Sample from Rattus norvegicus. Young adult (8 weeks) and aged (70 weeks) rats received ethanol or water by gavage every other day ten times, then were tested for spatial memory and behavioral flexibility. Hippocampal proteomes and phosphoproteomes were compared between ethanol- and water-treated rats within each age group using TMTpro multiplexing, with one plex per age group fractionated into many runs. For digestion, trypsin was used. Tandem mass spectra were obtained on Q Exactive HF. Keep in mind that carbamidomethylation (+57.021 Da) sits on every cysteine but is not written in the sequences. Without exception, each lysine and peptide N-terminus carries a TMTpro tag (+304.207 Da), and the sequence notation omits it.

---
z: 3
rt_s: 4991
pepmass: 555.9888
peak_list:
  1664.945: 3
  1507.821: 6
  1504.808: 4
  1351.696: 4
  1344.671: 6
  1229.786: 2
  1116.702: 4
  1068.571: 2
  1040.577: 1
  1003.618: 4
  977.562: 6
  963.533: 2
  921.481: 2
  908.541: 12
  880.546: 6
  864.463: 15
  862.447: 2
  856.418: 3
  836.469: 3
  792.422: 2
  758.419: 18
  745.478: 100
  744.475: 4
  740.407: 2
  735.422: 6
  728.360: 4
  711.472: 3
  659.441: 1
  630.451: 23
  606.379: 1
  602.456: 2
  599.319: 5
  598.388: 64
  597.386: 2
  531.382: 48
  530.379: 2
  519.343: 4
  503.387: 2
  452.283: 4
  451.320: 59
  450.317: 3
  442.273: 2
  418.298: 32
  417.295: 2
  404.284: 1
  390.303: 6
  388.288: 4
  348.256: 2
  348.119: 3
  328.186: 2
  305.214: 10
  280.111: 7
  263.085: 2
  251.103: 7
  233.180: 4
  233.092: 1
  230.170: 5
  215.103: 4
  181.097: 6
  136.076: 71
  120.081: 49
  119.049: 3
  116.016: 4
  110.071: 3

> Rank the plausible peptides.
#1 LLVDYCFK - 99%

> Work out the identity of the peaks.
451.320 -> y1 | 598.388 -> y2 | 758.419 -> y3 | 921.481 -> y4 | 418.298 -> b1 | 531.382 -> b2 | 630.451 -> b3 | 745.478 -> b4 | 908.541 -> b5 | 1068.571 -> b6 | 740.407 -> y3-18 | 390.303 -> a1 | 503.387 -> a2 | 602.456 -> a3 | 880.546 -> a5 | 1040.577 -> a6 | 215.103 -> int VD | 328.186 -> int LVD | 120.081 -> Imm-F | 136.076 -> Imm-Y | 305.214 -> cleaved tag

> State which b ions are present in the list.
b1, b2, b3, b4, b5 and b6.

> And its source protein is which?
Sacsin (Sacs, D4A1D3), residues 3144 to 3151.

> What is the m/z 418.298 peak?
m/z 418.298 corresponds to b1, i.e. the first residue (L), charge 1+.

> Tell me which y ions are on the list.
y1, y2, y3 and y4.